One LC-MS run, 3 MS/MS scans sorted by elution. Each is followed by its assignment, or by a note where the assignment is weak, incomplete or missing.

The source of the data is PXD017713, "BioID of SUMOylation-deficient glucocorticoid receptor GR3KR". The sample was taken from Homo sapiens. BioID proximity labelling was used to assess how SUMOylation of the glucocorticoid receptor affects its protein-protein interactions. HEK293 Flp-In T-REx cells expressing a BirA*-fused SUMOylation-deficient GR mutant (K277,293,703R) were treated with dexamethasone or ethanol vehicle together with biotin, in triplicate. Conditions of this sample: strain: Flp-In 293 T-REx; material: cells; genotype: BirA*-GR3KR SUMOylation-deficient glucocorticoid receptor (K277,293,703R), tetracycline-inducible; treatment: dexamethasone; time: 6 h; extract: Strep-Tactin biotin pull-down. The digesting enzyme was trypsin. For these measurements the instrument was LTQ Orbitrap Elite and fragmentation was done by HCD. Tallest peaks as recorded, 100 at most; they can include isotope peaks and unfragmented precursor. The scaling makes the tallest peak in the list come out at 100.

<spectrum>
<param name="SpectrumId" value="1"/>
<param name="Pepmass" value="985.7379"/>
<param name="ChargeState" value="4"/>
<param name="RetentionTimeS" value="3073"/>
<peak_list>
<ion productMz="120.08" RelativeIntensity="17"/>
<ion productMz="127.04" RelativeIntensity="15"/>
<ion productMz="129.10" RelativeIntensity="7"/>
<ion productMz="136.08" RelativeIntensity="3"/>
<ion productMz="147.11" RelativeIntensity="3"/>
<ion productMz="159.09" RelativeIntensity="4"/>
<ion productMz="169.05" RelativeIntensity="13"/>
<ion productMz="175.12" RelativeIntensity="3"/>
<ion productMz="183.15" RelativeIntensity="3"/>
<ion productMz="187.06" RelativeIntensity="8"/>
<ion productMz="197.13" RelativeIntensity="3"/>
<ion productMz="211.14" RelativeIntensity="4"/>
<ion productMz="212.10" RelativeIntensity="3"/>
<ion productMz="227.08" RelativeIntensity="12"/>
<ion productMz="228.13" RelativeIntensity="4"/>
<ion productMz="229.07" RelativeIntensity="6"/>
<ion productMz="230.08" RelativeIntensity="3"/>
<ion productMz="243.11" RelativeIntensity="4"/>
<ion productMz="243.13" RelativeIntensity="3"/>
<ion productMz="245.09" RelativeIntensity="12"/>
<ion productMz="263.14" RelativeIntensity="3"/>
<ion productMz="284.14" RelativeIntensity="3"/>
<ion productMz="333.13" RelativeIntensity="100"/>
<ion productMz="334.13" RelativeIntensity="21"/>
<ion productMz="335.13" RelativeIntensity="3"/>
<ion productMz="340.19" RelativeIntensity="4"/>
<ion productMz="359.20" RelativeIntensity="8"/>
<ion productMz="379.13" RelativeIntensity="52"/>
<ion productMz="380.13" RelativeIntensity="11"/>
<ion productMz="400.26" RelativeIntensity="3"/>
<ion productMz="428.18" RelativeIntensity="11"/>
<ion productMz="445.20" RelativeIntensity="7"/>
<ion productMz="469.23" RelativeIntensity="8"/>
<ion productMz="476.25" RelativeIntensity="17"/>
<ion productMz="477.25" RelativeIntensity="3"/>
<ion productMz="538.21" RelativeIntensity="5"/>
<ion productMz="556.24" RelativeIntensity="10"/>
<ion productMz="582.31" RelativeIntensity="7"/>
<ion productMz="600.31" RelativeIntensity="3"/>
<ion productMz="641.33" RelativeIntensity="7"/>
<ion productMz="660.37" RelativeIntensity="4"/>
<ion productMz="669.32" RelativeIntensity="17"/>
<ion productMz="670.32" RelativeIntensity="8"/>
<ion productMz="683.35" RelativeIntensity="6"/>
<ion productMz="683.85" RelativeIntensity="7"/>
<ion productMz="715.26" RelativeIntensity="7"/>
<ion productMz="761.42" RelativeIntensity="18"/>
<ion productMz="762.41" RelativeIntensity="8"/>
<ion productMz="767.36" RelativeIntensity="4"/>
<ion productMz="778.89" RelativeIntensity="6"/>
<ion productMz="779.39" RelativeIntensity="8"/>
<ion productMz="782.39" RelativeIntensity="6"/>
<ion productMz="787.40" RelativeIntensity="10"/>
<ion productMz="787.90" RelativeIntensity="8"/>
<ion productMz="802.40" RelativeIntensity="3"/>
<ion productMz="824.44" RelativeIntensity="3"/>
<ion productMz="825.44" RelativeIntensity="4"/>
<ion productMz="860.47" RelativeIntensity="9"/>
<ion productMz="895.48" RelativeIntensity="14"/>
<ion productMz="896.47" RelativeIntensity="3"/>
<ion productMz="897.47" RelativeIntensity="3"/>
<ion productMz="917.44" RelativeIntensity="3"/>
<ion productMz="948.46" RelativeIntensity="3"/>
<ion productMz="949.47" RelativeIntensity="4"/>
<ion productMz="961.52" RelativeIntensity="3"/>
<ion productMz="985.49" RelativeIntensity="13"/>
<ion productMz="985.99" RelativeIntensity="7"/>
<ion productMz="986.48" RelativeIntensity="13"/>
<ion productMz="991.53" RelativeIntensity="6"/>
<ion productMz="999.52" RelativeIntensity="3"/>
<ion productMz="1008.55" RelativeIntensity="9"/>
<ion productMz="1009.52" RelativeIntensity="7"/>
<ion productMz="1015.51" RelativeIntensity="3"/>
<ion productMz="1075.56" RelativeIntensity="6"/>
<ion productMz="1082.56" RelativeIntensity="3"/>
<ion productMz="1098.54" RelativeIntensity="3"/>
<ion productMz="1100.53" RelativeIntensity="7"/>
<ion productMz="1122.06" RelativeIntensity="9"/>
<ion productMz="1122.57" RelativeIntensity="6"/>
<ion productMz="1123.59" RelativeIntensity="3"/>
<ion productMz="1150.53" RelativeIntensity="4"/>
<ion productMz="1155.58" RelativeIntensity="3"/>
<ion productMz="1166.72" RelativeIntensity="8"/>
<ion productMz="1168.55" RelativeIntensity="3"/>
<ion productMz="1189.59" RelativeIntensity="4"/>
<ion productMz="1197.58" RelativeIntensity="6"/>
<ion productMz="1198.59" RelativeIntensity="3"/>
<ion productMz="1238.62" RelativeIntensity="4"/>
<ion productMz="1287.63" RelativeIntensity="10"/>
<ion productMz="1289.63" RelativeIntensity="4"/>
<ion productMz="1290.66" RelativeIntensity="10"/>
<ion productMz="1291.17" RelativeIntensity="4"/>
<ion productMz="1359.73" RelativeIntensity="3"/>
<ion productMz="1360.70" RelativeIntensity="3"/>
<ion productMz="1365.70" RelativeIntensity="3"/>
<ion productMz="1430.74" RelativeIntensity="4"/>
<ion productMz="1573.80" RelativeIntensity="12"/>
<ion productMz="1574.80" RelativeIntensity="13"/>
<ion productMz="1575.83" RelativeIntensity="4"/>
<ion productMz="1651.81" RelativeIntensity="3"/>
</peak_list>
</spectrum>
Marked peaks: 147.11 = y1+ | 476.25 = y4+ | 660.37 = y6+ | 761.42 = y7+ | 860.47 = y8+ | 961.52 = y9+ | 1075.56 = y10+ | 1290.66 = y12+ | 1573.80 = y14+ | 787.40 = y14++ | 1287.63 = y24++ | 211.14 = b2+ | 340.19 = b3+ | 582.31 = b5+ | 824.44 = b7+ | 895.48 = b8+ | 1008.55 = b9+ | 1123.59 = b10+ | 1365.70 = b12+ | 129.10 = y1-H2O+ | 778.89 = y14-NH3++ | 183.15 = a2+ | 985.49 = precursor++++ | 428.18 = internal PGTGD | 469.23 = internal PELE | 556.24 = internal PGTGDQ | 120.08 = imm. F | 159.09 = imm. W | 477.25 = y4+ isotope | 779.39 = y14-NH3++ isotope | 787.90 = y14++ isotope | 825.44 = b7+ isotope | 896.47 = b8+ isotope | 1574.80 = y14+ isotope
Suggested sequence: LPELELEAIDNQFGQPGTGDQIPWTNNTVTAINQSK with an M+1 precursor
Certainty: highly likely
Alternative assignments: LPELELEAIDN[Deamidated]QFGQPGTGDQIPWTNNTVTAINQSK, less likely; LPELELEAIDNQFGQPGTGDQ[Deamidated]IPWTNNTVTAINQSK, less likely
A deamidated peptide is hard to tell from a heavier isotope of the unmodified one.
Calculated mass: 3937.9334 Da
Intensity explained: 34%
Backbone bonds with an ion: 17 of 35
Neutral mass: 3938.922 Da (M+1 peak)
Order not fixed by the main ion series: L1-P2, L4-E5, L6-E7, N11-Q12, F13-I22, P23-W24, T25-N26, A31-I32, N33-S35

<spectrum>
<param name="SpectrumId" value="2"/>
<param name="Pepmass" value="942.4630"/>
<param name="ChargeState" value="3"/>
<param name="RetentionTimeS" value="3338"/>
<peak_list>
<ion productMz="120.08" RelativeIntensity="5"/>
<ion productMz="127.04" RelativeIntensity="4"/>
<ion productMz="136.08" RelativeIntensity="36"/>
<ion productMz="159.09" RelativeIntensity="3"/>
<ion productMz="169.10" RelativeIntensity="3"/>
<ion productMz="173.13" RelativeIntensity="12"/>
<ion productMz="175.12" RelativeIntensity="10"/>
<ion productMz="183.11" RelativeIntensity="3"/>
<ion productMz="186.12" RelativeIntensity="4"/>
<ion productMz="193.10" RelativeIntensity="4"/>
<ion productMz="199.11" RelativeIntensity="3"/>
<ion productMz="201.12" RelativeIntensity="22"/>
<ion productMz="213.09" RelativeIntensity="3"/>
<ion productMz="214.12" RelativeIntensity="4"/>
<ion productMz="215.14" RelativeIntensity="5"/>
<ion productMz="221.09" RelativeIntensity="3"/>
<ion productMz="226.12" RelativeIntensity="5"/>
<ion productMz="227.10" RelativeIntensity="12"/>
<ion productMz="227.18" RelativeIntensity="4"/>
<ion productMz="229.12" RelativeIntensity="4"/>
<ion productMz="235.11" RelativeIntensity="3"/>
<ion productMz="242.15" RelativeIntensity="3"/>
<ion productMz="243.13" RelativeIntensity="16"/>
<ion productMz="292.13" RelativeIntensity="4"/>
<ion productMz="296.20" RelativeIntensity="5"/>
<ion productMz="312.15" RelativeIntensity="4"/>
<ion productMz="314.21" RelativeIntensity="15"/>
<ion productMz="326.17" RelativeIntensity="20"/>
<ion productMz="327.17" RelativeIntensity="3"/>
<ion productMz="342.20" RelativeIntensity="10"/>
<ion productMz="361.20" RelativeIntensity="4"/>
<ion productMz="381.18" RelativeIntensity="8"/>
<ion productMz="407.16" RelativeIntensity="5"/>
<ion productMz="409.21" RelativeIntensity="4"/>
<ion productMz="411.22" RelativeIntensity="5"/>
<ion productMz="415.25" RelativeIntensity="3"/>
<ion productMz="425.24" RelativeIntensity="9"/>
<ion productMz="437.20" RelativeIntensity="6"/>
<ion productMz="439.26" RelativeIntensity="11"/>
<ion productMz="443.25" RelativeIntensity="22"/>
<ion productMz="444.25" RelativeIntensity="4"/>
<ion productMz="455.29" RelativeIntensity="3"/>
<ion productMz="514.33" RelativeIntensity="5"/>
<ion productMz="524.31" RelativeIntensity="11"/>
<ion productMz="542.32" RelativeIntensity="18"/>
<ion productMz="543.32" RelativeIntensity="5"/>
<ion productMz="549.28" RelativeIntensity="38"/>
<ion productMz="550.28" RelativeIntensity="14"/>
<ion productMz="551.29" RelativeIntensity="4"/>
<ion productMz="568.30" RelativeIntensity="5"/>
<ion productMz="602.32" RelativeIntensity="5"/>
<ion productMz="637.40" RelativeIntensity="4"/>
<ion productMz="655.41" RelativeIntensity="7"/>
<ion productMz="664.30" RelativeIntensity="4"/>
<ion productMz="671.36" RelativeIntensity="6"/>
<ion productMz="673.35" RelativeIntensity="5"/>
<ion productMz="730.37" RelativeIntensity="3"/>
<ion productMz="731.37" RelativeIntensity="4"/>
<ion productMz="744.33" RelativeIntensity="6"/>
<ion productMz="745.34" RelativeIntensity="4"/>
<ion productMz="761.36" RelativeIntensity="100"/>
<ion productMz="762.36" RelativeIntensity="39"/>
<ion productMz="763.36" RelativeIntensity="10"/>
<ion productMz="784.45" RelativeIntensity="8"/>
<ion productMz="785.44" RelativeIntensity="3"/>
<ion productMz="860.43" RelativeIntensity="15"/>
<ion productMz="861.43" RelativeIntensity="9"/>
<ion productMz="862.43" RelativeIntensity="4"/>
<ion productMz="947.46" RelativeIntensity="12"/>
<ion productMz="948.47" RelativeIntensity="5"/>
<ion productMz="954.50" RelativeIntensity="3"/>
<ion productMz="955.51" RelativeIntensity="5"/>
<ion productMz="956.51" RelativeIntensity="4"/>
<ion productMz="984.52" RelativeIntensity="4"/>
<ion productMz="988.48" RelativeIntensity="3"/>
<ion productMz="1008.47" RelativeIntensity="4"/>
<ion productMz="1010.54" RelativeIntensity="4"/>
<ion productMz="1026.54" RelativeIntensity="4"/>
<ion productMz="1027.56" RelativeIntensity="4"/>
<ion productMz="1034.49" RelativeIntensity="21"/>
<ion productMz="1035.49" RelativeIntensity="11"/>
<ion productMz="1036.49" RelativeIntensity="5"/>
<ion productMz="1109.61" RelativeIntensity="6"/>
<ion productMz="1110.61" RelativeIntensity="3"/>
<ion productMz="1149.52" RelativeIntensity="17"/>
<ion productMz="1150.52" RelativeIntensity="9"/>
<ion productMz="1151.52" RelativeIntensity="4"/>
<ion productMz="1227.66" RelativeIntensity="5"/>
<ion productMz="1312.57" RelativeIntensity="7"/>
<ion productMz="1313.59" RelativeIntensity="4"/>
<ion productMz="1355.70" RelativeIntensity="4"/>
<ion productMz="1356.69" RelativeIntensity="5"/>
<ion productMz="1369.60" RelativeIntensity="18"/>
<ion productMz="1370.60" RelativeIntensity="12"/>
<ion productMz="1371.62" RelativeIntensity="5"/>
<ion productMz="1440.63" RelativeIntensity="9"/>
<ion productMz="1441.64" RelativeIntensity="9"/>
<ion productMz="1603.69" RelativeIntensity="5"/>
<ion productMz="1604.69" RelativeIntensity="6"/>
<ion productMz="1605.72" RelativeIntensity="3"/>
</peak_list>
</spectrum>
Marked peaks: 175.12 = y1+ | 361.20 = y2+ | 549.28 = y4+ | 664.30 = y5+ | 761.36 = y6+ | 381.18 = y6++ | 860.43 = y7+ | 947.46 = y8+ | 1034.49 = y9+ | 1149.52 = y10+ | 1312.57 = y11+ | 1369.60 = y12+ | 1440.63 = y13+ | 1603.69 = y14+ | 201.12 = b2+ | 314.21 = b3+ | 443.25 = b4+ | 542.32 = b5+ | 655.41 = b6+ | 784.45 = b7+ | 1010.54 = b9+ | 1109.61 = b10+ | 744.33 = y6-NH3+ | 183.11 = b2-H2O+ | 296.20 = b3-H2O+ | 425.24 = b4-H2O+ | 524.31 = b5-H2O+ | 637.40 = b6-H2O+ | 173.13 = a2+ | 415.25 = a4+ | 514.33 = a5+ | 193.10 = internal GY-CO | 199.11 = internal EP-CO | 213.09 = internal PD | 215.14 = internal LE-CO | 221.09 = internal GY | 227.10 = internal EP | 227.18 = internal LL | 229.12 = internal EV | 235.11 = internal YA | 243.13 = internal LE | 292.13 = internal YAG | 312.15 = internal VPD | 326.17 = internal PEV | 342.20 = internal LEV | 407.16 = internal AGYD | 439.26 = internal VIEP | 455.29 = internal LLEV | 602.32 = internal PEVLY | 673.35 = internal PEVLYA | 136.08 = imm. Y | 159.09 = imm. W | 327.17 = internal PEV isotope | 444.25 = b4+ isotope | 543.32 = b5+ isotope | 550.28 = y4+ isotope | 551.29 = y4+ 2nd isotope | 745.34 = y6-NH3+ isotope | 762.36 = y6+ isotope | 763.36 = y6+ 2nd isotope | 861.43 = y7+ isotope | 862.43 = y7+ 2nd isotope | 948.47 = y8+ isotope | 1035.49 = y9+ isotope | 1036.49 = y9+ 2nd isotope | 1110.61 = b10+ isotope | 1150.52 = y10+ isotope | 1151.52 = y10+ 2nd isotope | 1370.60 = y12+ isotope | 1371.62 = y12+ 2nd isotope | 1441.64 = y13+ isotope | 1604.69 = y14+ isotope
Suggested sequence: SLLEVIEPEVLYAGYDSSVPDSTWR
Certainty: almost certain
Calculated mass: 2824.3807 Da
Intensity explained: 86%
Backbone bonds with an ion: 21 of 24
Neutral mass: 2824.367 Da
Order not fixed by the main ion series: S1-L2, P8-E9, S22-T23

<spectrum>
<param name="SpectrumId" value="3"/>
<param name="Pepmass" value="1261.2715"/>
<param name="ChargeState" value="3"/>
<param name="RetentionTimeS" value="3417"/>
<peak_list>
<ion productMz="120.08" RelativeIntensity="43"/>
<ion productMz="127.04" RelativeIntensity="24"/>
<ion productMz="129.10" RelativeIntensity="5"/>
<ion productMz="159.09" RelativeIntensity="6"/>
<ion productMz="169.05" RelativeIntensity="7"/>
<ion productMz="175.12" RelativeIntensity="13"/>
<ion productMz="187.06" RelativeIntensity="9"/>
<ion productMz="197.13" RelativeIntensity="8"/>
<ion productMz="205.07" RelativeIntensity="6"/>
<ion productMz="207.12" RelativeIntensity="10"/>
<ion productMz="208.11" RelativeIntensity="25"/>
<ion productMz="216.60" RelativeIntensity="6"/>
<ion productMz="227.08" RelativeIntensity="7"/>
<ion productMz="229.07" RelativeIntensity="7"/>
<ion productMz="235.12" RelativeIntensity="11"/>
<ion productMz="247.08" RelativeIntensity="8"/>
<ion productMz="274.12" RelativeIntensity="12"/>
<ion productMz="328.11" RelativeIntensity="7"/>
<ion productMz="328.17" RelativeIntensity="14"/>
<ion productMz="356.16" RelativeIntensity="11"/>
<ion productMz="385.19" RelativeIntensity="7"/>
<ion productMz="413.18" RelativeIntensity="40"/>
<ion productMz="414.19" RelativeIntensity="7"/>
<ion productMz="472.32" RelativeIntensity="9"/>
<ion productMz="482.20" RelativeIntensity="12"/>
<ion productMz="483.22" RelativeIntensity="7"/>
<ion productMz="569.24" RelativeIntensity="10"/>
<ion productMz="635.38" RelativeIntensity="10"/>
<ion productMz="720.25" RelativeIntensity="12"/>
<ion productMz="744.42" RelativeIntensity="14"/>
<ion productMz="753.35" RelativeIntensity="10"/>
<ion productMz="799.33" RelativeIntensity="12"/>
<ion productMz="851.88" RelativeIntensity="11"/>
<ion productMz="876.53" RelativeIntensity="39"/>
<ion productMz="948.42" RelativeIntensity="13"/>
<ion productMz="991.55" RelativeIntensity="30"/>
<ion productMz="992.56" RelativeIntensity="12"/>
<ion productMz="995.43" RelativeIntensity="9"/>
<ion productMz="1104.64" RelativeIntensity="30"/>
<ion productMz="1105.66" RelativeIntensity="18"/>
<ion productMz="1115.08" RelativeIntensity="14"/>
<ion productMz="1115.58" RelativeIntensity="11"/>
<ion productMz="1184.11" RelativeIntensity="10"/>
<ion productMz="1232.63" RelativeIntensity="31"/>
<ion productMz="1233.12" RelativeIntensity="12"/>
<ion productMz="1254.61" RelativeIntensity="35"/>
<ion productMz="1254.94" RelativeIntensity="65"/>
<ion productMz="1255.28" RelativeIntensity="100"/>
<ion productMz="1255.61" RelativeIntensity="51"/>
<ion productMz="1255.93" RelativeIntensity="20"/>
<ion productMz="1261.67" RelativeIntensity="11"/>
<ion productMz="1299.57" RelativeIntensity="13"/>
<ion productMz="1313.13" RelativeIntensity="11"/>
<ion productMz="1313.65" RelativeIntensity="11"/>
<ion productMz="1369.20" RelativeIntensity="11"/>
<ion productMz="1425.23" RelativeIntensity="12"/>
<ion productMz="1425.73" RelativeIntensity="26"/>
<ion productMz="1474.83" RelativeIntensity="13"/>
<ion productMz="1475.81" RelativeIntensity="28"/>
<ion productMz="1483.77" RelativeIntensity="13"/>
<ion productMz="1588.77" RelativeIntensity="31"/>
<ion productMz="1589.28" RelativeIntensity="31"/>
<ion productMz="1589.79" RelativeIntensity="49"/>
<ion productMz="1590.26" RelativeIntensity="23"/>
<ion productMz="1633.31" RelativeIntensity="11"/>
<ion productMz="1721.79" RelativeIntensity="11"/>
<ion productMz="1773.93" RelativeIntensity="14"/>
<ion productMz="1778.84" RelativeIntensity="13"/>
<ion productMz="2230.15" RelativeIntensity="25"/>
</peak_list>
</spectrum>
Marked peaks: 175.12 = y1+ | 472.32 = y4+ | 635.38 = y5+ | 876.53 = y7+ | 991.55 = y8+ | 1104.64 = y9+ | 1474.83 = y13+ | 1773.93 = y16+ | 1115.08 = y21++ | 1425.23 = y26++ | 1588.77 = y29++ | 356.16 = b3-H2O+ | 413.18 = b4-H2O+ | 799.33 = b8-H2O+ | 851.88 = b16-H2O++ | 995.43 = b19-H2O++ | 328.11 = internal PDD | 120.08 = imm. F | 992.56 = y8+ isotope | 1105.66 = y9+ isotope | 1115.58 = y21++ isotope | 1425.73 = y26++ isotope | 1589.28 = y29++ isotope | 1589.79 = y29++ 2nd isotope
Suggested sequence: Q[Deamidated]PFGSSPDDLLC[Carbamidomethyl]PHPAAESPSDEGALLDQLYLALR with an M+1 precursor
Certainty: about even
Alternative assignments: QPFGSSPDDLLC[Carbamidomethyl]PHPAAESPSDEGALLDQLYLALR with an M+2 precursor, about even
A deamidated peptide is hard to tell from a heavier isotope of the unmodified one.
Neutral mass: 3780.793 Da (M+1 peak)